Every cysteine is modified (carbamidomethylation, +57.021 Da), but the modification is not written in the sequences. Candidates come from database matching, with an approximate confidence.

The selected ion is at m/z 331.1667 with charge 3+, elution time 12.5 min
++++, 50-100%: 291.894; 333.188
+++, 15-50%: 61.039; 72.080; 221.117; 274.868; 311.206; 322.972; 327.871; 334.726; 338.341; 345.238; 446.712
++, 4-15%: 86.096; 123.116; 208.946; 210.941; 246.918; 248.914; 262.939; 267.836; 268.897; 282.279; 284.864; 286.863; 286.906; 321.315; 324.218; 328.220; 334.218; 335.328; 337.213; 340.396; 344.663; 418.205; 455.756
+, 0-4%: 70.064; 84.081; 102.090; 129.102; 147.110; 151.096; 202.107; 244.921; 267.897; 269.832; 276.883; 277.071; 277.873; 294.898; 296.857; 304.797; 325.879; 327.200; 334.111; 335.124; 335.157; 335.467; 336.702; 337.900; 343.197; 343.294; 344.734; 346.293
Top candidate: VGFHCFPK - probable, 90%
Calculated mass: 990.4746 Da; Share of listed intensity explained: 13%; Bond coverage: 4 of 7; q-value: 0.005; Order not fixed by the main ion series: C5-K8
Assigned peaks: 70.064 is immonium P | 72.080 is immonium V | 84.081 is immonium K-NH3 | 129.102 is a2 | 221.117 is b4^2 | 344.663 is y5^2 | 418.205 is y6^2 | 446.712 is y7^2

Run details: Digestion: trypsin. Peptide fragmentation: CID.